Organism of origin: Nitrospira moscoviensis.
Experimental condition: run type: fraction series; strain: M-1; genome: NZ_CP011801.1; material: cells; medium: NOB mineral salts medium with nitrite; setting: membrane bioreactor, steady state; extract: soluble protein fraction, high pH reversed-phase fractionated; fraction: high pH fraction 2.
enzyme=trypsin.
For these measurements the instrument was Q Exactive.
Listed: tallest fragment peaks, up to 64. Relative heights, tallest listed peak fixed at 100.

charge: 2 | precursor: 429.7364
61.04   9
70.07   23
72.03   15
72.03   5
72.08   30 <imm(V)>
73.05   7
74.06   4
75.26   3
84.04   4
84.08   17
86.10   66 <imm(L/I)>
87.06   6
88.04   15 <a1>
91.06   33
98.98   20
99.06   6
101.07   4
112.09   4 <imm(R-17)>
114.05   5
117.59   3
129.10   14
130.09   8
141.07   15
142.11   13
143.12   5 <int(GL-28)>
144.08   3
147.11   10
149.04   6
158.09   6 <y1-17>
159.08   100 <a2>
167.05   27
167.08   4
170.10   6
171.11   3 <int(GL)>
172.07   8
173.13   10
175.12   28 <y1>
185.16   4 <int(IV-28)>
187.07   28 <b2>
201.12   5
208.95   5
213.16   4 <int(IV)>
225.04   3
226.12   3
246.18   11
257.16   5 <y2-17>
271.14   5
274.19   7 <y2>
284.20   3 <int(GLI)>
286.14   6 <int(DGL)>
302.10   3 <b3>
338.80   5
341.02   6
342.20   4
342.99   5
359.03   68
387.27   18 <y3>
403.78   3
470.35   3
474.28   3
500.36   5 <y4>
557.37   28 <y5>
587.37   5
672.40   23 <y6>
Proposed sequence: DADGLIVR
Estimated confidence: secure, 99%
Modified residues: none
Chemical formula: C36H63N11O13
Calculated monoisotopic mass: 857.4607 Da
Precursor error: -2.8 ppm
Share of listed intensity explained: 48%
Cleavages seen: 6 of 7
From protein: D-3-phosphoglycerate dehydrogenase (serA, A0A0K2GHQ9)
Position in protein: 45-52
Precursor neutral mass: 857.458 Da
Residues whose order the peaks leave open: D1-A2